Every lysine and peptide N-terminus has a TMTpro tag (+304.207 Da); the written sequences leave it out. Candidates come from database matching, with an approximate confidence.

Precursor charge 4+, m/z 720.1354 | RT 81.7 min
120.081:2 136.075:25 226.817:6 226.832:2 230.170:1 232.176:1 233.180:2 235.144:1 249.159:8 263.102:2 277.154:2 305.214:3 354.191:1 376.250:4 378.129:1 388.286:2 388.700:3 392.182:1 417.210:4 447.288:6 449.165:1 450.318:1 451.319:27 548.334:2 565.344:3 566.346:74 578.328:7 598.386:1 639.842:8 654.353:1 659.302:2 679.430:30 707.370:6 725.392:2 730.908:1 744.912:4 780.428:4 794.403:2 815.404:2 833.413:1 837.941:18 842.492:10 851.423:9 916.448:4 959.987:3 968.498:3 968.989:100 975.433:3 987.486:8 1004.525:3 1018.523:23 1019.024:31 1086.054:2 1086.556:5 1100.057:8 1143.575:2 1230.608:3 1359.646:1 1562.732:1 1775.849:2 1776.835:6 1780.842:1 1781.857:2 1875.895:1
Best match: AAMESGVATRPIADFDVYIDK
Confidence: confident, 99%
Modified residues: only the fixed ones; Intensity explained: 84%; Cleavages seen: 15 of 20; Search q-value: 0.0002; Residues whose order the peaks leave open: V7-R10, P11-I12, F15-D16
Identified fragments:
mz,ion
120.081,imm. F
136.075,imm. Y
249.159,internal YI-CO
263.102,internal DF
277.154,internal YI
305.214,intact tag
376.250,b1
378.129,internal DFD
392.182,internal YID
447.288,b2
449.165,internal ADFD
451.319,y1
548.334,y2-H2O
566.346,y2
578.328,b3
639.842,b10++
659.302,internal PIADFD
679.430,y3
707.370,b4
744.912,b12++
780.428,b13++
794.403,b5
833.413,b6-H2O
837.941,b14++
842.492,y4
851.423,b6
959.987,b16-H2O++
968.989,b16++
1018.523,b17++
1019.024,b17++ 13C
1100.057,b18++

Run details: Cleavage enzyme: trypsin. Measurements were performed with Orbitrap Fusion Lumos as the instrument.